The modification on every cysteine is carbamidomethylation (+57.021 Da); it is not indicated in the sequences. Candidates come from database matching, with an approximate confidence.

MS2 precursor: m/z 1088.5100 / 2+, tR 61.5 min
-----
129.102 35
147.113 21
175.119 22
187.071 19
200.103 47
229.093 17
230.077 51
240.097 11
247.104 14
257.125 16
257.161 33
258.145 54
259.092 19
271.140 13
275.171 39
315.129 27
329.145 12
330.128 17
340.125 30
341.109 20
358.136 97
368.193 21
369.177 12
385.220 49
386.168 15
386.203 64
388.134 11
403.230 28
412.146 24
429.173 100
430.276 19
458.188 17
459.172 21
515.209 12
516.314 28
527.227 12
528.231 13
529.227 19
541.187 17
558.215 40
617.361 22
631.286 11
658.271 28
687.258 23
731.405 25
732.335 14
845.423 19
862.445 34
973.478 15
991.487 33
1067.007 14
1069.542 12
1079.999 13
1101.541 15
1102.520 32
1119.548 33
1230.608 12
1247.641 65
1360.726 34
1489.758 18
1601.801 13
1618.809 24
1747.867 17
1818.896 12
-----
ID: (+43.01)-DAQAEEEIKQEMNTLQQK - 99%
Modified residues: carbamylation on the N-terminus; Elemental formula: C88H146N26O36S; Bond coverage: 16 of 17; Source protein: Structural maintenance of chromosomes protein 1A (SMC1A, Q14683); Residues: 992-1009; Taxon: Homo sapiens; Neutral mass: 2175.005 Da
Labelled peaks:
129.102	y1-H2O+
147.113	y1+
200.103	internal AQ
230.077	b2+
257.125	internal QQ
257.161	y2-H2O+
258.145	y2-NH3+
259.092	internal EE
271.140	internal AQA
275.171	y2+
329.145	internal QAE
330.128	internal AEE
340.125	b3-H2O+
341.109	b3-NH3+
358.136	b3+
385.220	y3-H2O+
386.203	y3-NH3+
388.134	internal EEE
403.230	y3+
412.146	b4-NH3+
429.173	b4+
458.188	internal QAEE
459.172	internal AEEE
516.314	y4+
541.187	b5-NH3+
558.215	b5+
617.361	y5+
687.258	b6+
731.405	y6+
845.423	y7-NH3+
862.445	y7+
973.478	y8-H2O+
991.487	y8+
1079.999	precursor-NH3++
1101.541	y9-H2O+
1102.520	y9-NH3+
1119.548	y9+
1230.608	y10-NH3+
1247.641	y10+
1360.726	y11+
1489.758	y12+
1618.809	y13+
1747.867	y14+
1818.896	y15+

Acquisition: Sample origin: Homo sapiens. The protease here was trypsin. The data were collected using HCD fragmentation.